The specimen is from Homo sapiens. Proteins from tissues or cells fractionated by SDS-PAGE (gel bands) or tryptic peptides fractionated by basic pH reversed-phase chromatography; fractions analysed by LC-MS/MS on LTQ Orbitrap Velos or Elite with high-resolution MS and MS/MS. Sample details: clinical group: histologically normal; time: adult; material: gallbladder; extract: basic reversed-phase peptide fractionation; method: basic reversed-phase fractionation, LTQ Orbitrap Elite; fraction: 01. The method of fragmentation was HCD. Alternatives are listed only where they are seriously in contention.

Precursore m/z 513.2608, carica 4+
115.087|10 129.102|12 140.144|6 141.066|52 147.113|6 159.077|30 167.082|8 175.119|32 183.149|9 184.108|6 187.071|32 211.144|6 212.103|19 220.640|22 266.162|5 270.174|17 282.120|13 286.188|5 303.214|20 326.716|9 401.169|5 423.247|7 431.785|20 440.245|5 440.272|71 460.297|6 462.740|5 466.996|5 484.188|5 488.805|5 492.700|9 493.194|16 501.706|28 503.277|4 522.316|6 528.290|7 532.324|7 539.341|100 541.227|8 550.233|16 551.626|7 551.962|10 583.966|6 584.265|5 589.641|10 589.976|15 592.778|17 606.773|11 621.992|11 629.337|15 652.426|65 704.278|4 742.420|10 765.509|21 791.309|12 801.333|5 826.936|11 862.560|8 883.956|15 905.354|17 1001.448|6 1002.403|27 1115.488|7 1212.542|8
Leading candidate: ADPNTC(cam)RGDSGGPLIVHKR - secure, 99%
Molecular formula: C84H140N30O28S | Error: -1.6 ppm | Intensity explained: 62% | From protein: Complement factor B (CFB, P00751) | Location: 690-708 | Protein's organism: Homo sapiens
Annotated peaks: a2 = 159.08 | y1 = 175.12 | internal PL-CO = 183.15 | internal PN-CO = 184.11 | b2 = 187.07 | internal PL = 211.14 | internal PN = 212.10 | y3++ = 220.64 | internal HK = 266.16 | y4++ = 270.17 | y2-NH3 = 286.19 | y2 = 303.21 | y5++ = 326.72 | y3-NH3 = 423.25 | y7++ = 431.79 | y3 = 440.27 | y8++ = 460.30 | y9++ = 488.81 | y4-NH3 = 522.32 | y10++ = 532.32 | y4 = 539.34 | y15+++ = 551.63 | y15+++ M+1 = 551.96 | y16+++ = 589.64 | y16+++ M+1 = 589.98 | y17+++ = 621.99 | y5 = 652.43 | y6 = 765.51 | y15++ = 826.94 | y7 = 862.56 | y16++ = 883.96